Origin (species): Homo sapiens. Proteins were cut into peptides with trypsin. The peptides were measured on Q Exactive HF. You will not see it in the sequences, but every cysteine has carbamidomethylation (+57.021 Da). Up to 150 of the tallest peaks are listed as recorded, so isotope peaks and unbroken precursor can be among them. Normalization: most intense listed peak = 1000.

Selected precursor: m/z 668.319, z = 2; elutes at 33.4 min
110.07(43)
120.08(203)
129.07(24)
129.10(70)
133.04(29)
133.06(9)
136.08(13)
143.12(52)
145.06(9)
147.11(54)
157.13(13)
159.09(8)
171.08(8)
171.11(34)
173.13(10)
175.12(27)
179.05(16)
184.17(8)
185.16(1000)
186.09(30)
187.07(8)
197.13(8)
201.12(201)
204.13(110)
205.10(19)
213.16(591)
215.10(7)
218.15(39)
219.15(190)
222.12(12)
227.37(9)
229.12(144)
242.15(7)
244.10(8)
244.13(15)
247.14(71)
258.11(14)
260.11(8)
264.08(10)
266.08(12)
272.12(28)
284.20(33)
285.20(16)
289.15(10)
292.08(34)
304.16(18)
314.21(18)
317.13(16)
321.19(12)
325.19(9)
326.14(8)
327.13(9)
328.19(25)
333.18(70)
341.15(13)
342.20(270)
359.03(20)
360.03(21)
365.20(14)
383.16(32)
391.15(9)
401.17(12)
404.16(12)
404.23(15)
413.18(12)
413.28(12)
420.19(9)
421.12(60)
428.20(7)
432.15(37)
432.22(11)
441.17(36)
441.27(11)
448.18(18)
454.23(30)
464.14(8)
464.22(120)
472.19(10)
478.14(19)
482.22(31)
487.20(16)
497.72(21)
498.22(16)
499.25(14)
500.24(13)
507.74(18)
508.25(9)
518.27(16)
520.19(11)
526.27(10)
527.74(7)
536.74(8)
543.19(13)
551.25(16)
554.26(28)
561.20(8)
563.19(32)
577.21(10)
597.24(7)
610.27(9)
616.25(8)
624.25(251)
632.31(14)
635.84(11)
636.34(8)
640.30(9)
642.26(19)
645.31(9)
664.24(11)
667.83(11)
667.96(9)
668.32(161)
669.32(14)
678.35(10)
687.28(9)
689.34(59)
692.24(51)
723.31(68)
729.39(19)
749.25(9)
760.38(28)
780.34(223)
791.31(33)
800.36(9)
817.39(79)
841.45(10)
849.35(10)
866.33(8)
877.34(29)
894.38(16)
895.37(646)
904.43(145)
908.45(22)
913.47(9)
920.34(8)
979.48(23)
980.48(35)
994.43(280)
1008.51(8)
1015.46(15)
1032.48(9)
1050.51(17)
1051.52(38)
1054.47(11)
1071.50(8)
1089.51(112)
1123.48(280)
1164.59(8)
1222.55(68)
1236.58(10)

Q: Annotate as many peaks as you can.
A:
185.16  a_2
895.37  y_8
213.16  b_2
994.43  y_9
1123.48  y_10
342.20  b_3
624.25  y_5
780.34  y_7
201.12  int(VE-CO)
229.12  int(VE)
464.22  y_4
204.13  y_2
129.10  y_1-H2O
333.18  y_3
1222.55  y_11
723.31  y_6
421.12  int(CME)
147.11  y_1
432.15  int(N(+0.98)GVC)
292.08  int(CM)
133.04  immonium C(cam)
272.12  int(VN(+0.98)G)
328.19  int(VEV)
497.72  y_9++
478.14  int(CMEG)
448.18  y_8++
314.21  a_3
317.13  int(GVC)
498.22  y_9++ 13C
401.17  int(EVN(+0.98)G)
413.28  a_4
520.19  int(VCME)
441.27  b_4
264.08  int(CM-CO)
391.15  int(VCM)
187.07  int(EG)
260.11  int(VC)
215.10  int(VN(+0.98))

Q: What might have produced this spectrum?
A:
1. IVEVN(+0.98)GVCMEGK (very high, 99%)

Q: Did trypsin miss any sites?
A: Count: 0.

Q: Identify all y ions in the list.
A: y1, y2, y3, y4, y5, y6, y7, y8, y9, y10 and y11.

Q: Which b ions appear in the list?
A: b2, b3 and b4.